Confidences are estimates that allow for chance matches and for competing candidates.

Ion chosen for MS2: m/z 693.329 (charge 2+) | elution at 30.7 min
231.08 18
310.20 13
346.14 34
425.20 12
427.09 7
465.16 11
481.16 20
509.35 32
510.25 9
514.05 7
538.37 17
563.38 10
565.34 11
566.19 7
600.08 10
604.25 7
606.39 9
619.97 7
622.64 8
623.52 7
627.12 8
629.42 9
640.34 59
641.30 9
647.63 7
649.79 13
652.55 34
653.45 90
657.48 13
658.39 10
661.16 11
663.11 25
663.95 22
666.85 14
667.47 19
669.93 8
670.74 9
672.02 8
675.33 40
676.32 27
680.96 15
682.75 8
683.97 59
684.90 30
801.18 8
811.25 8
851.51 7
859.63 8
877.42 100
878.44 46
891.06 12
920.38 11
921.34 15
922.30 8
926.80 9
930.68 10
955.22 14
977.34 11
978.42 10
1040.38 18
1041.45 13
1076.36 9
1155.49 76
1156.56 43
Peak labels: 310.20 y2 | 425.20 y3 | 538.37 y4 | 877.42 y7 | 1040.38 y8 | 1155.49 y9 | 231.08 b2 | 346.14 b3 | 509.35 b4 | 1076.36 b9 | 481.16 a4 | 683.97 precursor-18^2+ | 510.25 b4 isotope | 878.44 y7 isotope | 1041.45 y8 isotope | 1156.56 y9 isotope
Ranked matches:
1. TEDYPEILDYK: firm, 99%
Modifications: none | Backbone bonds with an ion: 6 of 10 | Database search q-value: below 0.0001 | From protein: Peptidase T (pepT, A0AAC9QTU1) | Protein's organism: Eubacterium limosum

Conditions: The sample was obtained from Eubacterium limosum. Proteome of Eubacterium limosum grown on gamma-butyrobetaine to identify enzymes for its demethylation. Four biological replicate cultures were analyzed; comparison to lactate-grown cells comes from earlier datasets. Sample details: strain: ATCC 8486; genome: CP019962.1; material: cells; treatment: gamma-butyrobetaine as growth substrate; dose: 50 mM; medium: defined anaerobic low salt medium. The sample was digested using trypsin. Instrument for these spectra: Orbitrap Fusion. Fragments were measured at unit resolution, so match them within 0.5 m/z.